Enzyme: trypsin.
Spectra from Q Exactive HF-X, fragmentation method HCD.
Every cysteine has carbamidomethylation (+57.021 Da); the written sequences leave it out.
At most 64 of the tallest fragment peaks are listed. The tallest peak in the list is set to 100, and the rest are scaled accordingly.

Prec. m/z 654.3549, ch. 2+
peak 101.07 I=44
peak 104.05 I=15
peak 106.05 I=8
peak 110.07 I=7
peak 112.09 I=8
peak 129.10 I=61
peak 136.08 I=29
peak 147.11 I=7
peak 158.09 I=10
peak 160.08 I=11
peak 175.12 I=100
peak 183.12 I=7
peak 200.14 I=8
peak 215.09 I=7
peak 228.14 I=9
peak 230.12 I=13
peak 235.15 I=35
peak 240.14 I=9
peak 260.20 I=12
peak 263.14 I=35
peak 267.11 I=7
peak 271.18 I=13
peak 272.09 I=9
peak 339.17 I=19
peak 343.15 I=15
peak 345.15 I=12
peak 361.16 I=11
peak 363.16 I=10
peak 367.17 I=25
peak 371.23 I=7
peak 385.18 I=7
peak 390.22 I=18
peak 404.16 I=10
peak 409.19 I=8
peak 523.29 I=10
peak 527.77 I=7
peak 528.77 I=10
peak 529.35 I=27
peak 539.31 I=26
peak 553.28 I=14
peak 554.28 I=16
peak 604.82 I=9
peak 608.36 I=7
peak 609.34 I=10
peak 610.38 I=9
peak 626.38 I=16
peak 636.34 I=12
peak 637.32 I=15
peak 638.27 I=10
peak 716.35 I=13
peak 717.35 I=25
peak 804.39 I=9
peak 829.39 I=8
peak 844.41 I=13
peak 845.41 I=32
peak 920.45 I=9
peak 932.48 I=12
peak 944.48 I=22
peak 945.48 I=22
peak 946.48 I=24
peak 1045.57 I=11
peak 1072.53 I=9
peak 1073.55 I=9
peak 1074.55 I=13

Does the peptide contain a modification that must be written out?
No modifications to list.

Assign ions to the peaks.
y(2) +KL = 260.20 | y(7) = 804.39 | y(8) +K = 932.48 | y(9) +L = 1045.57 | y(9)++ = 523.29 | y(10)++ +Y = 604.82 | b(2) +VY = 263.14 | b(8) = 920.45 | y(3)-NH3 = 371.23 | a(2) = 235.15 | Q immonium = 101.07 | Y immonium = 136.08

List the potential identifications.
VYLKDEGDQKL (confidence 99%)

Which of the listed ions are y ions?
y2, y7, y8, y9 and y10.

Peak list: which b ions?
b2 and b8.

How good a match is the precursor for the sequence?
Computed m/z 654.3457, giving +14.0 ppm error.

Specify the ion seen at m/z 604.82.
m/z 604.82 represents y(10)++, namely the last 10 residues (YLKDEGDQKL), charge 2+.